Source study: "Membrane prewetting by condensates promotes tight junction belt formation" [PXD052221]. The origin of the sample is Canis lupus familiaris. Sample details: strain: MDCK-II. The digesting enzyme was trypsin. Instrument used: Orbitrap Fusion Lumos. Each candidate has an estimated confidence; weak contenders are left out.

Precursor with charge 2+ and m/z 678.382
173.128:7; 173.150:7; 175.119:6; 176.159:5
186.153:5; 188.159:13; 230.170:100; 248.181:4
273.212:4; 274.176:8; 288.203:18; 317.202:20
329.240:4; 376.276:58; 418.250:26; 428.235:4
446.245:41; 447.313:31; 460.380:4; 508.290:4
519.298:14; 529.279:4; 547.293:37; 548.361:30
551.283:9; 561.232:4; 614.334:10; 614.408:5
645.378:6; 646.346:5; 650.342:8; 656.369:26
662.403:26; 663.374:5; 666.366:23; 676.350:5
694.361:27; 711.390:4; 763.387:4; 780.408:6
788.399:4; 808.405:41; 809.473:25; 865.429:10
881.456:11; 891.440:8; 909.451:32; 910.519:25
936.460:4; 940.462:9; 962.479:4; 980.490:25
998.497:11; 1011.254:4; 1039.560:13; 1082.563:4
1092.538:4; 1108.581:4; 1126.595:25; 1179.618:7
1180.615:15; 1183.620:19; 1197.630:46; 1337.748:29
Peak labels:
ion	m/z
y_1 +K[+229.1629]	376.28
y_5	809.47
y_6 +T	910.52
y_7 +E	1039.56
b_1 +[+229.1629]-S	317.20
b_2 +E	446.25
b_3 +T	547.29
b_7	980.49
b_2-H2O	428.24
b_3-H2O	529.28
b_7-H2O	962.48
a_2	418.25
a_3	519.30
whole tag	230.17
Candidate peptides:
1) [+229.1629]-SETYVNGK[+229.1629] (prob. 80%)
Precursor neutral mass: 1354.749 Da